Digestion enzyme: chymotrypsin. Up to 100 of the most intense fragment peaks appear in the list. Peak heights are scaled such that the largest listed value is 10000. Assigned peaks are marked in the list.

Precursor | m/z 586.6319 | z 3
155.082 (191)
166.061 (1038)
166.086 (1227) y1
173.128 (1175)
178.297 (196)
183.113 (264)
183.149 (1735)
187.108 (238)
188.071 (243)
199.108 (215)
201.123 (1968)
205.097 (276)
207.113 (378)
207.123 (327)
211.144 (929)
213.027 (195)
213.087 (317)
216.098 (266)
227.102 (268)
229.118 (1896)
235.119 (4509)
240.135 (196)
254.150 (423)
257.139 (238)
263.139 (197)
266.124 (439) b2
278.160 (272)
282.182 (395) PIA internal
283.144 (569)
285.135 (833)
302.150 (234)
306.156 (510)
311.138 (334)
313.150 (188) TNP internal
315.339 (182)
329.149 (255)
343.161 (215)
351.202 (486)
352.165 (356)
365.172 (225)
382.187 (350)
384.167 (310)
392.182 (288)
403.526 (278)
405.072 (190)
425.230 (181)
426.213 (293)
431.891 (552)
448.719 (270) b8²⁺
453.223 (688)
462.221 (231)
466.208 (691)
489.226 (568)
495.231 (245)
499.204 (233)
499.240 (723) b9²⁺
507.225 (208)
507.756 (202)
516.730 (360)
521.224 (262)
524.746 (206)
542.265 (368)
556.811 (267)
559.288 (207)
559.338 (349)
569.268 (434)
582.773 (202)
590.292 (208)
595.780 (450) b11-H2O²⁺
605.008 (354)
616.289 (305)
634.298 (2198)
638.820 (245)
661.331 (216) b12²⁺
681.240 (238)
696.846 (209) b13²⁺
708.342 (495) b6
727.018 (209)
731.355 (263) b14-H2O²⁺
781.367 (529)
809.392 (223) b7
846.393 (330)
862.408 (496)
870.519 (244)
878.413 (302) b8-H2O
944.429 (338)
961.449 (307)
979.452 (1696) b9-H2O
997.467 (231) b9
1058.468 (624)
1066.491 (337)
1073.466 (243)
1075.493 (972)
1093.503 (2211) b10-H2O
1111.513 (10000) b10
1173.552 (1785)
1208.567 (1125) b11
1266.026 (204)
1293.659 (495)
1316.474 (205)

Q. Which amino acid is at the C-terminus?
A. That is phenylalanine (F).

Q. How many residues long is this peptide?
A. The peptide is 16 residues long.

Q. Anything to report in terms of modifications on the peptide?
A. Negative.

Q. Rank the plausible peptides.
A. HQKGQETSTNPIASIF [99%]

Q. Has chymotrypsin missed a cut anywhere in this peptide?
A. Missed sites: 0.

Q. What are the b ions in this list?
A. b2, b6, b7, b8, b9, b10, b11, b12 and b13.

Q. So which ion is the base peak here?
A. For m/z 1111.513, the assignment is b10: the first 10 residues (HQKGQETSTN), charge 1+.